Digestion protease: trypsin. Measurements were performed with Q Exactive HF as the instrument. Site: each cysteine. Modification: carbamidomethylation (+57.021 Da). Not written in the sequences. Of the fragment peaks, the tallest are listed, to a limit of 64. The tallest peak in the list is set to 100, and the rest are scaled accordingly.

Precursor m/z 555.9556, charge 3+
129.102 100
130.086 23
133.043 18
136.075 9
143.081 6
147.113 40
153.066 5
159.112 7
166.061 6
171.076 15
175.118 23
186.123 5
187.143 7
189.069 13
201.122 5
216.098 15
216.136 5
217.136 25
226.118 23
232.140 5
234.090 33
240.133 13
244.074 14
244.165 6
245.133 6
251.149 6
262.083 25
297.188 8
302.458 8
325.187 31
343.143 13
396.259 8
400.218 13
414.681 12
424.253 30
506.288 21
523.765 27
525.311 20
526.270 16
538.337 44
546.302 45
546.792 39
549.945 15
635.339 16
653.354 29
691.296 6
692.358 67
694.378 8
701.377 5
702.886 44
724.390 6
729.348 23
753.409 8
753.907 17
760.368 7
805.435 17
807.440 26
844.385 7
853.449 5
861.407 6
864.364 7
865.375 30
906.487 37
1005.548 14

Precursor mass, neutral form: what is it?
Take the m/z, subtract 1.00728, multiply what remains by 3, and you get 1664.845 Da.

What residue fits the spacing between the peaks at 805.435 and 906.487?
The gap comes to 101.052. The residue that fits is threonine (T), residue mass 101.048.

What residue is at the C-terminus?
Lysine [K].

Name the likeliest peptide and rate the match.
CTVGDKVTLGEGSSKK
Assignment confidence: 0.99

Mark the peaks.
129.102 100 y1-18
130.086 23 y1-17
133.043 18 a1
136.075 9 ?
143.081 6 ?
147.113 40 y1
153.066 5 ?
159.112 7 ?
166.061 6 ?
171.076 15 ?
175.118 23 ?
186.123 5 ?
187.143 7 ?
189.069 13 ?
201.122 5 ?
216.098 15 ?
216.136 5 y4-18^2+
217.136 25 ?
226.118 23 ?
232.140 5 ?
234.090 33 a2
240.133 13 ?
244.074 14 b2-18
244.165 6 ?
245.133 6 y5-17^2+
251.149 6 ?
262.083 25 b2
297.188 8 ?
302.458 8 ?
325.187 31 ?
343.143 13 b3-18
396.259 8 ?
400.218 13 int VGDK
414.681 12 ?
424.253 30 ?
506.288 21 y5
523.765 27 ?
525.311 20 ?
526.270 16 ?
538.337 44 ?
546.302 45 ?
546.792 39 ?
549.945 15 precursor-18^3+
635.339 16 y6
653.354 29 y13^2+
691.296 6 ?
692.358 67 y7
694.378 8 y14-17^2+
701.377 5 ?
702.886 44 y14^2+
724.390 6 ?
729.348 23 ?
753.409 8 y15^2+
753.907 17 ?
760.368 7 b7
805.435 17 y8
807.440 26 ?
844.385 7 b8-17
853.449 5 ?
861.407 6 b8
864.364 7 ?
865.375 30 ?
906.487 37 y9
1005.548 14 y10

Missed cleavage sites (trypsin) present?
2; cleavage was missed after K6 and K15.